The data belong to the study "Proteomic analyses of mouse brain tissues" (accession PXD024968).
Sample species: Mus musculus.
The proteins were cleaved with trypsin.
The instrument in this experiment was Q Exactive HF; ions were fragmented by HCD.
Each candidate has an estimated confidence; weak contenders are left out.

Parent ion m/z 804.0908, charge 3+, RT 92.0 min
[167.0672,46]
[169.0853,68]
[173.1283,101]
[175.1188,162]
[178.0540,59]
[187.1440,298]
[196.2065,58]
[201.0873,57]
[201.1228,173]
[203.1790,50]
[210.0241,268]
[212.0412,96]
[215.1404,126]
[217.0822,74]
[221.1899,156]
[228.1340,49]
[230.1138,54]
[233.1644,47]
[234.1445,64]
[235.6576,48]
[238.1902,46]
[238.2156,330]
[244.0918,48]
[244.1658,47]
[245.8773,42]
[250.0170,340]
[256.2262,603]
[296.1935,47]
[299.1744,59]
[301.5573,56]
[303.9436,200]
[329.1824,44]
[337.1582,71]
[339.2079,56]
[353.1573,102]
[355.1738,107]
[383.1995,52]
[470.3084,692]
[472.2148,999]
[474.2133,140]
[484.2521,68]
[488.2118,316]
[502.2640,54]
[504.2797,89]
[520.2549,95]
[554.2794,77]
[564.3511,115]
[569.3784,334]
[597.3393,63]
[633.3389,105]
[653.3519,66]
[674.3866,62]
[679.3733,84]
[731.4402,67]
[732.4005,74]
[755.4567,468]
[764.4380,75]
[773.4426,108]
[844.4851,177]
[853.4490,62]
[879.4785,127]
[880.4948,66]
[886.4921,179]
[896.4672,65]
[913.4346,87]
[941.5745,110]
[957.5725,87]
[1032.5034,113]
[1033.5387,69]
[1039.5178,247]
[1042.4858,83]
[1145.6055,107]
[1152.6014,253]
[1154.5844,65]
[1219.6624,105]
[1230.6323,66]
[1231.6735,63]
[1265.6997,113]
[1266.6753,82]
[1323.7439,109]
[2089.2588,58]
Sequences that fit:
1) TQTGNTTTINIIIC[Carbamidomethyl]TVDYLLR: 90%
Chemical formula: C104H176N28O35S; Error: -2.8 ppm; Matched intensity: 13%; From protein: Ryanodine receptor 1 (Ryr1, E9PZQ0); Position in protein: 3908-3928; Protein's organism: Mus musculus; Stretches of unproven order: T1-Q2, T3-N10, T15-V16, Y18-L20
Annotation: {"175.1188": "y1", "564.3511": "y4", "679.3733": "y5", "879.4785": "y7", "1039.5178": "y8", "1152.6014": "y9", "1265.6997": "y10", "633.3389": "y10++", "230.1138": "b2", "1032.5034": "b10"}